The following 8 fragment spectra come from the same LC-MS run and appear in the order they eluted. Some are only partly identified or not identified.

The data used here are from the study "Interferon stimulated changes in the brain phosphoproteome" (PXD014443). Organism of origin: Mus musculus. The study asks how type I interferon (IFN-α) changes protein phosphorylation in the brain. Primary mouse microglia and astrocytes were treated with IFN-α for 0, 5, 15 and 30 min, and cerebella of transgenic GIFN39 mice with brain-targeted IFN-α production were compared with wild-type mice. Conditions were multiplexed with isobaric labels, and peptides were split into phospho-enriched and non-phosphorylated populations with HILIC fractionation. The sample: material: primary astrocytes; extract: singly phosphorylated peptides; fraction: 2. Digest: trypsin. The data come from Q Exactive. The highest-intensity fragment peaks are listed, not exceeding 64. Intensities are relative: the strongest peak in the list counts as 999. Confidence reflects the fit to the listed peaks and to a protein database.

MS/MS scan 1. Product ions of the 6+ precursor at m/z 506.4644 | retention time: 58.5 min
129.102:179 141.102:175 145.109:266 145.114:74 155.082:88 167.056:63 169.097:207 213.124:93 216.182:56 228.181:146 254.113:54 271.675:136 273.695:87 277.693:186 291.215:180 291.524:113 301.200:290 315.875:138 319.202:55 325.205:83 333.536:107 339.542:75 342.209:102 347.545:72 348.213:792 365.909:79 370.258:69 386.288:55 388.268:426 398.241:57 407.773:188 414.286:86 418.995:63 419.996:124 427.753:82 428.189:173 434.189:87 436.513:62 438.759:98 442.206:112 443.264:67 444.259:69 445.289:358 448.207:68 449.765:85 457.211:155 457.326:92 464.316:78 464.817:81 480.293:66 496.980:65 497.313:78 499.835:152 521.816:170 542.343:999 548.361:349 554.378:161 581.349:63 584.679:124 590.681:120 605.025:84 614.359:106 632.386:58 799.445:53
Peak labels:
y1 291.215
y2 388.268
y3 445.289
y4 542.343
y4^2 271.675
y5^2 407.773
y6^2 464.316
y7^2 499.835
y8^2 548.361
y8^3 365.909
b3 444.259
b5^3 291.524
b6^3 325.205
y2-18 370.258
b7-98^2 521.816
a1 216.182
internal ALK[+144.1021] 457.326
internal PALK[+144.1021] 554.378
cleaved tag 145.109
y6^2 isotope 464.817
Shortlist:
- [+144.1021]-VAEK[+144.1021]RTS[+79.9663]PSK[+144.1021]PSSAPALK[+144.1021]PGPK[+144.1021] 85%
- [+144.1021]-VAEK[+144.1021]RT[+79.9663]SPSK[+144.1021]PSSAPALK[+144.1021]PGPK[+144.1021] 10%
Modifications: an iTRAQ 4-plex tag on the N-terminus, an iTRAQ 4-plex tag on K4, phosphorylation on S7, an iTRAQ 4-plex tag on K10, an iTRAQ 4-plex tag on K18 and an iTRAQ 4-plex tag on K22 | Mass error: +2.3 ppm | Cleavages seen: 11 of 21 | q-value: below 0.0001

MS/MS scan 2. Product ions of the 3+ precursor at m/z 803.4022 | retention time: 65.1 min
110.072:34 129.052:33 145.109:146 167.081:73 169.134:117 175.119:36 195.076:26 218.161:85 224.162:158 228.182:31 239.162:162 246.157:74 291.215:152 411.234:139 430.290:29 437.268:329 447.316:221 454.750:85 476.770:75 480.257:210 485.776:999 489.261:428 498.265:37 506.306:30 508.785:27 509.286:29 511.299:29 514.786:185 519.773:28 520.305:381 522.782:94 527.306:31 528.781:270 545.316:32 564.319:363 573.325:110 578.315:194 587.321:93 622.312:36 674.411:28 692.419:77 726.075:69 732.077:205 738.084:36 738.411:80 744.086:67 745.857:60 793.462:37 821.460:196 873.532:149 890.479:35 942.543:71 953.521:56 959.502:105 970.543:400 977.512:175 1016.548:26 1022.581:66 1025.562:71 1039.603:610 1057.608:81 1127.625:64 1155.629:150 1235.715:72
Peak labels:
y1 291.215
y2 447.316
y2^2 224.162
y6 873.532
y6^2 437.268
b1 246.157
b4 692.419
b5 821.460
b5^2 411.234
b6^2 454.750
y2-17 430.290
y3-17 545.316
y7-98 942.543
y8-98 1039.603
y8-98^2 520.305
y10-98 1235.715
b4-18 674.411
b6-18 890.479
b7-98 977.512
b7-98^2 489.261
b9-98^2 587.321
a1 218.161
a5 793.462
cleaved tag 145.109
Shortlist:
- [+144.1021]-TSSK[+144.1021]ESS[+79.9663]PVPS[+79.9663]PTLDRK[+144.1021] 98%
Modifications: an iTRAQ 4-plex tag on the N-terminus, an iTRAQ 4-plex tag on K4, phosphorylation on S7, phosphorylation on S11 and an iTRAQ 4-plex tag on K17 | Mass error: +3.5 ppm | Cleavages seen: 7 of 16

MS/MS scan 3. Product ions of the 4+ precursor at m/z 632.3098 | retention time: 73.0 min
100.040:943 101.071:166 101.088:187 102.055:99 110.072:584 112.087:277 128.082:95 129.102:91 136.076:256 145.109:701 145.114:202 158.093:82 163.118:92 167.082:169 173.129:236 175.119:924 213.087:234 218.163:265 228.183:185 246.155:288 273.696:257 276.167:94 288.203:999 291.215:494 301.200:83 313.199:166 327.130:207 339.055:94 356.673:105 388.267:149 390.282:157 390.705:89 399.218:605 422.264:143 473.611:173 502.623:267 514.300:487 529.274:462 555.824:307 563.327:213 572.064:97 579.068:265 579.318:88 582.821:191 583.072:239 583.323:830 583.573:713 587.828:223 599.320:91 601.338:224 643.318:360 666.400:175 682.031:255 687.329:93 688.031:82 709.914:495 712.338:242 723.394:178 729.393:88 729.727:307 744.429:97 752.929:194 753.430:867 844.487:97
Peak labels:
y1 175.119
y2 288.203
y4 514.300
y6^2 422.264
y9^2 666.400
y10^2 709.914
y10^3 473.611
y11^2 753.430
y11^3 502.623
b1 246.155
y1-17 158.093
y11-18^2 744.429
y13-98^2 844.487
b4-98 529.274
b5-98 643.318
a1 218.163
immonium E 102.055
immonium R-17 112.087
cleaved tag 145.109
Shortlist:
- [+144.1021]-TVS[+79.9663]DNS[+79.9663]LSSSK[+144.1021]EGK[+144.1021]PELR 85%
- [+144.1021]-TVS[+79.9663]DNSLS[+79.9663]SSK[+144.1021]EGK[+144.1021]PELR 10%
Modifications: an iTRAQ 4-plex tag on the N-terminus, phosphorylation on S3, phosphorylation on S6, an iTRAQ 4-plex tag on K11 and an iTRAQ 4-plex tag on K14 | Mass error: -1.6 ppm | Cleavages seen: 8 of 17 | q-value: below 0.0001

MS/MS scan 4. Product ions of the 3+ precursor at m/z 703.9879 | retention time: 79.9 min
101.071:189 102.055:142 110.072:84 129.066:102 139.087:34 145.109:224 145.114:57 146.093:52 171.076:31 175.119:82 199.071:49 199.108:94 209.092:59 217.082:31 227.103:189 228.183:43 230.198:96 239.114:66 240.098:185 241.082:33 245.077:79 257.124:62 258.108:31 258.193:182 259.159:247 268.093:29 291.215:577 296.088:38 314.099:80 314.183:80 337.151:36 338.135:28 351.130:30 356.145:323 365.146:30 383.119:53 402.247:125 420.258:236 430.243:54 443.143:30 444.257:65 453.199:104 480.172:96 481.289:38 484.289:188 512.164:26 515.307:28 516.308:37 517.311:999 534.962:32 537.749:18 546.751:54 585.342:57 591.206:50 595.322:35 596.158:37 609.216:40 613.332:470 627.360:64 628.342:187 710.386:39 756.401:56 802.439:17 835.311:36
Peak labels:
y1 291.215
y2 420.258
y3 517.311
y3^2 259.159
b1 258.193
b3 484.289
b4 613.332
b5 710.386
y2-18 402.247
y4-18 627.360
y4-17 628.342
y4-18^2 314.183
y5-17 756.401
b4-18 595.322
a1 230.198
internal SE-18 199.071
internal PE-28 199.108
internal PE-18 209.092
internal SE 217.082
internal PE 227.103
internal EQ-18 240.098
internal ED 245.077
internal QQ 257.124
internal EQ 258.108
internal PEE-18 338.135
internal PEE 356.145
internal PEEP 453.199
internal PS[+79.9663]SED 596.158
immonium Q 101.071
immonium E 102.055
cleaved tag 145.109
Shortlist:
- [+144.1021]-LPEEPS[+79.9663]SEDEQQPEK[+144.1021] 50%
- [+144.1021]-LPEEPSS[+79.9663]EDEQQPEK[+144.1021] 50%

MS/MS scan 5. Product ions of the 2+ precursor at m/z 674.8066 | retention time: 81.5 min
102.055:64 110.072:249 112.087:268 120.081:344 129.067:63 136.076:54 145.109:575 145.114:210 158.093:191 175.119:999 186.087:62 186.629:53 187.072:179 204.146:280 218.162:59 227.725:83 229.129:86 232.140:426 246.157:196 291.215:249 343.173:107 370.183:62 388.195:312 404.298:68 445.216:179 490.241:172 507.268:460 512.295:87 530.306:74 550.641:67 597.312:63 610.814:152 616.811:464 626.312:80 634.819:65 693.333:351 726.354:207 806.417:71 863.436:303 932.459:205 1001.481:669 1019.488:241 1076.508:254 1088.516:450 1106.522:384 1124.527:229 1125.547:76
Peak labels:
y1 175.119
y2 246.157
y4 507.268
y6 693.333
y7 806.417
y8 863.436
b1 232.140
y1-17 158.093
y2-17 229.129
y3-17 343.173
y4-17 490.241
y9-98 932.459
y10-98 1019.488
b3-98 388.195
b4-98 445.216
b10-98 1076.508
a1 204.146
internal NA 186.087
internal GE 187.072
immonium E 102.055
immonium R-17 112.087
immonium F 120.081
cleaved tag 145.109
Shortlist:
- [+144.1021]-SSS[+79.9663]GLGEFNAR 95%
Modifications: an iTRAQ 4-plex tag on the N-terminus and phosphorylation on S3 | Mass error: +3.3 ppm | Cleavages seen: 7 of 10

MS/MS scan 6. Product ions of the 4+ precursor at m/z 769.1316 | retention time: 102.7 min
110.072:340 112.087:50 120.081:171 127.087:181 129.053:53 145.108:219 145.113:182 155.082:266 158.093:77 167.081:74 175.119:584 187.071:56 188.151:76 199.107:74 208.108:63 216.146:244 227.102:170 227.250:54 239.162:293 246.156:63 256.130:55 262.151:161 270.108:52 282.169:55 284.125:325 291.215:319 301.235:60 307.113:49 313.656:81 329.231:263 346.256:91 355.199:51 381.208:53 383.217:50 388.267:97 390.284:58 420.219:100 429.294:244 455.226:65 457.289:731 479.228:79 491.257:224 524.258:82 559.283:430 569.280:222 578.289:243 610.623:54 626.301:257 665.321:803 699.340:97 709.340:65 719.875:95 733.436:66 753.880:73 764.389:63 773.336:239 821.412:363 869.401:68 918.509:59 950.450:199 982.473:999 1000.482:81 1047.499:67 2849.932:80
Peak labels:
y1 175.119
y2 246.156
y4 420.219
y5 491.257
y6 578.289
y7 665.321
y8 764.389
y9 821.412
y10 950.450
y11 1047.499
y11^2 524.258
b1 282.169
b2 383.217
b4 569.280
b5 626.301
b5^2 313.656
b6 773.336
y1-17 158.093
b6-64 709.340
internal GPE 284.125
immonium H 110.072
immonium R-17 112.087
cleaved tag 145.108
Shortlist:
- [+144.1021]-HTADGM[+15.9949]PPTVLRS[+79.9663]PVGLGPEGVSSASSAR 75%
- [+144.1021]-HTADGM[+15.9949]PPT[+79.9663]VLRSPVGLGPEGVSSASSAR 20%

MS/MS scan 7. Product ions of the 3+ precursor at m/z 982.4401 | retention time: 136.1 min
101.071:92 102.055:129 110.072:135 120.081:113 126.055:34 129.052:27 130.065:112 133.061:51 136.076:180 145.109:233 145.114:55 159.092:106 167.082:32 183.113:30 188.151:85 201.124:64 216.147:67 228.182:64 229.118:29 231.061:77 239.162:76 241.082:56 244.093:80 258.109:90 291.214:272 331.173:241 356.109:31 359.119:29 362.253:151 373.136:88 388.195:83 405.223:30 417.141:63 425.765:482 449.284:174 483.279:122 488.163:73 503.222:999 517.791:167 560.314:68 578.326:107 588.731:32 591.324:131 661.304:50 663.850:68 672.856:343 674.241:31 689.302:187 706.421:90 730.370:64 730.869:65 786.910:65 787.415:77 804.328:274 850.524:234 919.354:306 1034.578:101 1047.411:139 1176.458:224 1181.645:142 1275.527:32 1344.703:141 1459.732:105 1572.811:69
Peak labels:
y1 291.214
y2 362.253
y3 449.284
y4 578.326
y5 850.524
y5^2 425.765
y6^2 483.279
b1 216.147
b2 331.173
b3 388.195
b4 503.222
b5 689.302
b6 804.328
b7 919.354
b8 1047.411
b9 1176.458
b10 1275.527
y4-18 560.314
y7-98 1034.578
y7-98^2 517.791
y8-98 1181.645
y8-98^2 591.324
y9-98 1344.703
y9-98^2 672.856
y10-98 1459.732
y10-98^2 730.370
y11-98 1572.811
y11-98^2 786.910
a1 188.151
a5 661.304
internal EV-28 201.124
internal EV 229.118
internal DD 231.061
internal DQ 244.093
internal QE 258.109
internal DDQ 359.119
internal DQE 373.136
internal DWD 417.141
internal DDQE 488.163
immonium Q 101.071
immonium E 102.055
immonium F 120.081
immonium Y 136.076
immonium W 159.092
cleaved tag 145.109
y10-98^2 isotope 730.869
y11-98^2 isotope 787.415
Shortlist:
- [+144.1021]-ADGDWDDQEVLDYFS[+79.9663]DK[+144.1021]ESAK[+144.1021] 99%
Modifications: an iTRAQ 4-plex tag on the N-terminus, phosphorylation on S15, an iTRAQ 4-plex tag on K17 and an iTRAQ 4-plex tag on K21 | Mass error: -1.1 ppm | Cleavages seen: 16 of 20

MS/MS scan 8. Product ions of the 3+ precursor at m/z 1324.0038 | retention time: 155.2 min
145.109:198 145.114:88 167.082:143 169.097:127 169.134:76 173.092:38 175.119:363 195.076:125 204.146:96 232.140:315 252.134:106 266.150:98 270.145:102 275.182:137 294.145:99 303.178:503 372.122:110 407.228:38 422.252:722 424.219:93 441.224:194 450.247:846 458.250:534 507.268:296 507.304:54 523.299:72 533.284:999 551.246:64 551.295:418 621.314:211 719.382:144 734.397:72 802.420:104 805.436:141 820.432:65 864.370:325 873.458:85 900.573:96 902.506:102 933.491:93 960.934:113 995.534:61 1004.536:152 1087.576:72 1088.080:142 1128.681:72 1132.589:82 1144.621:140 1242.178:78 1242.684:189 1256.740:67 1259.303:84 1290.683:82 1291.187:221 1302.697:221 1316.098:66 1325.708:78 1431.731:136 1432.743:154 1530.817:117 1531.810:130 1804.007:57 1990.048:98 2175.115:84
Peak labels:
y1 175.119
y3 458.250
y4 621.314
y5 734.397
y6 805.436
y7 933.491
y8 1004.536
y9 1132.589
y11 1302.697
y12 1431.731
y13 1530.817
y18^2 1087.576
y21^2 1242.178
b1 232.140
b2 303.178
b3 450.247
b4 551.295
b6 719.382
b7 820.432
y3-17 441.224
y23-17^2 1325.708
b4-18 533.284
b7-18 802.420
b8-18 873.458
a1 204.146
a2 275.182
a3 422.252
a4 523.299
internal PA 169.097
internal AT 173.092
internal TPA-18 252.134
internal TPA 270.145
cleaved tag 145.109
y18^2 isotope 1088.080
y21^2 isotope 1242.684
y12 isotope 1432.743
y13 isotope 1531.810
Shortlist:
- [+144.1021]-SAFTPATAT[+79.9663]GSSPSPVLGQGEK[+144.1021]VEGLQAQALYPWR 45%
- [+144.1021]-SAFTPATATGSS[+79.9663]PSPVLGQGEK[+144.1021]VEGLQAQALYPWR 20%
- [+144.1021]-SAFTPATATGSSPS[+79.9663]PVLGQGEK[+144.1021]VEGLQAQALYPWR 15%
- [+144.1021]-SAFTPATATGS[+79.9663]SPSPVLGQGEK[+144.1021]VEGLQAQALYPWR 10%